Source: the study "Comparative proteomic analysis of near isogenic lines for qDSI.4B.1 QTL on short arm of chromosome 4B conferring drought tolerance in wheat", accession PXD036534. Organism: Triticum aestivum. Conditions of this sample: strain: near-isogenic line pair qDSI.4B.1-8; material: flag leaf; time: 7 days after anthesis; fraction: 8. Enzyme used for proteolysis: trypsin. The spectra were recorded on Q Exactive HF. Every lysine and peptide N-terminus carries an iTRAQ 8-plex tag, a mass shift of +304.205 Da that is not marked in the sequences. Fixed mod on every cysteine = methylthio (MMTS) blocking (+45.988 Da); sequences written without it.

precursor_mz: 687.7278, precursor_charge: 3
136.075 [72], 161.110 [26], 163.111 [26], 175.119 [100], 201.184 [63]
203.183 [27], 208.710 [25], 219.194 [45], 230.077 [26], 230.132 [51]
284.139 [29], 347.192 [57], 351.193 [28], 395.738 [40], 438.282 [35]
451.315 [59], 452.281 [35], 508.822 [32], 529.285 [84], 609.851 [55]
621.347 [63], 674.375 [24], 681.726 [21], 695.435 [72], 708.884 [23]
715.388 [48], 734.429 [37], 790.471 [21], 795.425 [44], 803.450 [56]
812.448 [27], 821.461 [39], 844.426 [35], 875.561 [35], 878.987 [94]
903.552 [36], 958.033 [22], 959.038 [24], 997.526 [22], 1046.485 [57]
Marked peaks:
- 175.119: y1 +R
- 715.388: y5
- 812.448: y6 +P
- 621.347: b4
- 734.429: b5 +L
- 821.461: b6 +S
- 795.425: y6-NH3
- 997.526: y8-NH3
- 803.450: b6-H2O
- 681.726: p-H2O+++
Possible peptides:
#1 SASALSLLTTPWPTRR (good, 90%)
Modifications: only the fixed ones
Formula: C85[13C]7H153N26[15N]O26
Mass error: -3.4 ppm
Matched intensity: 27%
Bonds covered: 6 of 15
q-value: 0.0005
Order taken from the database: S1-A4, L7-T10, W12-R15
Probable co-eluting peptide: RLESILSDESVPWAR (3+, m/z 688.05): y4 529.285, b4 790.471, y7 844.426, b5 903.552, y9 1046.485